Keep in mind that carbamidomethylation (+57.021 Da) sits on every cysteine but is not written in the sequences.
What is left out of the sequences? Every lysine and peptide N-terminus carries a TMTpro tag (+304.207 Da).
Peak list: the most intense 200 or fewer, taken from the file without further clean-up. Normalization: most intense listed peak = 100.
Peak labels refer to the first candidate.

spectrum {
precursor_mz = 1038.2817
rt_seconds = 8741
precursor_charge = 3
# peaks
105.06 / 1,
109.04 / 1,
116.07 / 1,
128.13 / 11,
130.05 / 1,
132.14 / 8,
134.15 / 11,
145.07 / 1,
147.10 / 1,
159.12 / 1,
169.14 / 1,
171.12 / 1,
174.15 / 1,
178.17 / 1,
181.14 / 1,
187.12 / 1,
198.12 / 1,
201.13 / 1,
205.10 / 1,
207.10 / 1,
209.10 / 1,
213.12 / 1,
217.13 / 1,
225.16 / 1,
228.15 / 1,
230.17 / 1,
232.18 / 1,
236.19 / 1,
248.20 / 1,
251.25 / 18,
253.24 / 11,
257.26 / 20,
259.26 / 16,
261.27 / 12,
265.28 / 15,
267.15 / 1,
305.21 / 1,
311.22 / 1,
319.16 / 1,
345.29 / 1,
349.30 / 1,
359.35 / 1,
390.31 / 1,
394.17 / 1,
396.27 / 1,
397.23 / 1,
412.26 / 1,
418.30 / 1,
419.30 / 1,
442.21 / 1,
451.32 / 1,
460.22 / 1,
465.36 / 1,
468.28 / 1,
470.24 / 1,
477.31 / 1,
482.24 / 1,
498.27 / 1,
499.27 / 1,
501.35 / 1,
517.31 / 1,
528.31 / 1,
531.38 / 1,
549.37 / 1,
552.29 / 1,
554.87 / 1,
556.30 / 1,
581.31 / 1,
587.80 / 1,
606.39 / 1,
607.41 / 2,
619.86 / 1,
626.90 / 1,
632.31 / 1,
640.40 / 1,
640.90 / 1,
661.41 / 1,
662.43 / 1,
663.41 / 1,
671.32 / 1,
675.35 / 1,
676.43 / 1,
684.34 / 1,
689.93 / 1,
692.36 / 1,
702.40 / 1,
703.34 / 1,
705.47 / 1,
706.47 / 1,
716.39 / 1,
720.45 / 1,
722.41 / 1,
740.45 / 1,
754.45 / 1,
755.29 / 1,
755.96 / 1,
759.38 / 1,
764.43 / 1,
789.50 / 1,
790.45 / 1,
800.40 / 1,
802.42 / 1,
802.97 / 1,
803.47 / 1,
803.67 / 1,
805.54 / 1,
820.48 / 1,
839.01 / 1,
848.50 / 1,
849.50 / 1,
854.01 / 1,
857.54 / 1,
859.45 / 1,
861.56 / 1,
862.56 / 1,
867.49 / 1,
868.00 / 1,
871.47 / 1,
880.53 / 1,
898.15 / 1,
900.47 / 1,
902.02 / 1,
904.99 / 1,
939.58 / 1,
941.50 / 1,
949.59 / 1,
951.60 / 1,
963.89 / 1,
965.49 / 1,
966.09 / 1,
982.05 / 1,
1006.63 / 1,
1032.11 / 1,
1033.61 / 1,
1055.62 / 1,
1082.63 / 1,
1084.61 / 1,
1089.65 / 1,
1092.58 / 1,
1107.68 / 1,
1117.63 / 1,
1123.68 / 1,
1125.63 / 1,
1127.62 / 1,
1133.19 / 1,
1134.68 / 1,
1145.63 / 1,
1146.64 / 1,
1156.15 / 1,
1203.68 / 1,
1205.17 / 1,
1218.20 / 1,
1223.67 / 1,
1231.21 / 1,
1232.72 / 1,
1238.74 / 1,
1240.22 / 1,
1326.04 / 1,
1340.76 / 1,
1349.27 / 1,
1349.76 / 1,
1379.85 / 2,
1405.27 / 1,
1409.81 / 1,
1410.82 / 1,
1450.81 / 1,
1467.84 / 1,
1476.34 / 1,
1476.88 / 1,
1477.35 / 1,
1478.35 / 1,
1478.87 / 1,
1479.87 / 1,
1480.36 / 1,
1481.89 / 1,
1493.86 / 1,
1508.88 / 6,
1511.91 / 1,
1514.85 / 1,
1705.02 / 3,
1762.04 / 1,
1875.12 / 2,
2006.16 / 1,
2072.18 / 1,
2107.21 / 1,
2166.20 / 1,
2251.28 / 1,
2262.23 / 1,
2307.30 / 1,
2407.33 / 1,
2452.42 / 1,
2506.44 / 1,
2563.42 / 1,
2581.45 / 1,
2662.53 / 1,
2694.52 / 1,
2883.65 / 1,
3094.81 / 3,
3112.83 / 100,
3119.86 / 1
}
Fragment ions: y1 +K at 451.32; y3 +GV at 607.41; y4 +V at 706.47; y5 +V at 805.54; y6 +G at 862.56; y7 +S at 949.59; y8 +G at 1006.63; y9 +T at 1107.68; y10++ +M at 619.86; y13++ +VGL at 754.45; y14++ +P at 802.97; y15++ +E at 867.49; y17++ +KV at 1133.19; b1 +I at 418.30; b2 +I at 531.38; b3 +M at 662.43; b6++ +GEK at 640.90; b7 +V at 1379.85; b8 +E at 1508.88; b9++ +P at 803.47; b10 +V at 1705.02; b11 +G at 1762.04; b12 +L at 1875.12; b13 +M at 2006.16; b14 +T at 2107.21; b15++ +G at 1082.63; b16 +S at 2251.28; b18 +GV at 2407.33; b19 +V at 2506.44; b20 +G at 2563.42; b21 +V at 2662.53; y9-H2O at 1089.65; b16-NH3++ at 1117.63; b17-H2O++ at 1145.63; a1 at 390.31; precursor at 3112.83; tag ion at 305.21; tag reporter at 128.13; tag reporter at 132.14; tag reporter at 134.15
Assignment: IIMGEKVEPVGLMTGSGVVGVK
Confidence: 90%
Modified residues: only the fixed ones
Molecular formula: C121[13C]21H245N27[15N]6O38S2
Monoisotopic mass: 3111.8221 Da
Precursor error: +0.4 ppm
Intensity explained: 58%
Order not fixed by the main ion series: G4-E5

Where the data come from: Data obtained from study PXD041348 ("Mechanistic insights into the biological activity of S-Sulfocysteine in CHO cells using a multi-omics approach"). The sample comes from Cricetulus griseus. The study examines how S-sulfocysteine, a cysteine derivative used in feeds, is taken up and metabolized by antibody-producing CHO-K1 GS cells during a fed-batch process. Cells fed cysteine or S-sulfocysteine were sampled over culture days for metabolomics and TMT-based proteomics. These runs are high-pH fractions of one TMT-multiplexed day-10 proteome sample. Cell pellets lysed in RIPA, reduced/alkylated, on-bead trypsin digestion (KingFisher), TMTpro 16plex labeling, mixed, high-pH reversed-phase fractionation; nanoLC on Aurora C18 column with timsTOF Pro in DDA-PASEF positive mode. Conditions of this sample: run type: fraction series; strain: CHO-K1 GS; material: cells; extract: tryptic peptides, high pH reversed-phase fraction; fraction: fraction 4. Proteolysis was carried out with trypsin. Instrument: timsTOF Pro.